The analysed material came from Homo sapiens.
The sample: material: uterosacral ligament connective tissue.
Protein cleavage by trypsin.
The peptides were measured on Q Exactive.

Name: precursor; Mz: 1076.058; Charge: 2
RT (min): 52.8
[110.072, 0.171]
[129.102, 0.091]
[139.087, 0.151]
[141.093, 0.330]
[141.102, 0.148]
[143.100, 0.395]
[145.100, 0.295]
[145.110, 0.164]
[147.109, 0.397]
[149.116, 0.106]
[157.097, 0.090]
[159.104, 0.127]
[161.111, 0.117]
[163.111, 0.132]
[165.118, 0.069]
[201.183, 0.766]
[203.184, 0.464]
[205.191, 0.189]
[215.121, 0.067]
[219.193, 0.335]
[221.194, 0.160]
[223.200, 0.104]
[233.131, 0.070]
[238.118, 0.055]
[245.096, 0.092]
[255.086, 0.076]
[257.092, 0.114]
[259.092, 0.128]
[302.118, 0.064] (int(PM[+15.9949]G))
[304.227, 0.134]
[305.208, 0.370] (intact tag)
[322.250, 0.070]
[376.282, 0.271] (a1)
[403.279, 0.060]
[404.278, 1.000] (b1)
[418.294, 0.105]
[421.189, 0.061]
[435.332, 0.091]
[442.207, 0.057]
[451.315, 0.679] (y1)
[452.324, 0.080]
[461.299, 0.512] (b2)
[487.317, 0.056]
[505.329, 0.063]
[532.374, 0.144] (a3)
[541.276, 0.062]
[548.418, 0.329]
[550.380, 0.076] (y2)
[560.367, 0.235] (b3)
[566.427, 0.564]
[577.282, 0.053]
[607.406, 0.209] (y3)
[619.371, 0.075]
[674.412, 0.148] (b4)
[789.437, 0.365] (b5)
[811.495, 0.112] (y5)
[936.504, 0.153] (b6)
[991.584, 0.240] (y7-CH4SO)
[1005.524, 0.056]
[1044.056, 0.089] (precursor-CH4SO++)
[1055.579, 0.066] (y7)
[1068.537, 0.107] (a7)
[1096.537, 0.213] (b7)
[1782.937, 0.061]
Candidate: [+304.2054]-VGVNDFC[+57.0215]PM[+15.9949]GFGVK[+304.2054]
Confidence: 99%
Modified residues: an iTRAQ 8-plex tag on the N-terminus, carbamidomethylation on C7, oxidation on M9 and an iTRAQ 8-plex tag on K14
Formula: C82[13C]14H151N23[15N]2O26S2
Cleavages seen: 11 of 13
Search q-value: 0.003
Organism: Homo sapiens
Measured neutral mass: 2150.101 Da
Order not shown by the fragments: P8-M9, G10-F11